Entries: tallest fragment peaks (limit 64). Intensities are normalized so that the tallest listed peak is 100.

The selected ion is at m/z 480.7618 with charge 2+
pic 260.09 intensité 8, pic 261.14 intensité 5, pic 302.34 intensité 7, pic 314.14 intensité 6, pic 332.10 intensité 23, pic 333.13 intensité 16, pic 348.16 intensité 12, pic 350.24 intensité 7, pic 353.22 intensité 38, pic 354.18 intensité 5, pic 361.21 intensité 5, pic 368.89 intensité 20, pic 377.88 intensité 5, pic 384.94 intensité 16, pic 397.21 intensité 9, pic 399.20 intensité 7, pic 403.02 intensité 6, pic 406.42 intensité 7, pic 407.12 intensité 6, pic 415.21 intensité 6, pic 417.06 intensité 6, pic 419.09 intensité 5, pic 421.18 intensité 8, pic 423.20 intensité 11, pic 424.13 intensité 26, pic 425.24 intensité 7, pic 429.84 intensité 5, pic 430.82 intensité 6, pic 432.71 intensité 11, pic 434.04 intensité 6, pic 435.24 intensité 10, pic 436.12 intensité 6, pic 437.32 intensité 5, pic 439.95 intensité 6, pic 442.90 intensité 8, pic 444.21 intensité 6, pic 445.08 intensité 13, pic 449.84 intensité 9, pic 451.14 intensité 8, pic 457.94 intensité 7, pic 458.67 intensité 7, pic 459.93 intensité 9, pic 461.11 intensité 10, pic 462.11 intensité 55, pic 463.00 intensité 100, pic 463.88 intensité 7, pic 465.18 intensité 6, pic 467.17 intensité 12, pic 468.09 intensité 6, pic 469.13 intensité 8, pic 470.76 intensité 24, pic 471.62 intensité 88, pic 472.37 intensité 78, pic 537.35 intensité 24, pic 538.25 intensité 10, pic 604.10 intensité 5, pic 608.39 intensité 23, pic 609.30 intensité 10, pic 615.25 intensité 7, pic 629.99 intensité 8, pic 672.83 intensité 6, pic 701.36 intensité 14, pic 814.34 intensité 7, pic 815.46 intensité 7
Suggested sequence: [-17.0265]-QIQANYLK 99%
Molecular formula: C44H69N11O13 | Calculated monoisotopic mass: 959.5076 Da | Precursor error: +1.5 ppm | Explained intensity: 30% | Order not fixed by the main ion series: Q1-I2
Assignments: 423.20: y3 | 537.35: y4 | 608.39: y5 | 368.89: y6²⁺ | 353.22: b3 | 424.13: b4 | 701.36: b6 | 814.34: b7 | 407.12: b4-NH3 | 471.62: precursor-H2O²⁺ | 354.18: b3 iso1 | 609.30: y5 iso1

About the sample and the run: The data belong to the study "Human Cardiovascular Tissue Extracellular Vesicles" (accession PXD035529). Protein cleavage by trypsin. Setup: Orbitrap Fusion Lumos, CID. Fragment masses are of low resolution, good to about 0.5 m/z.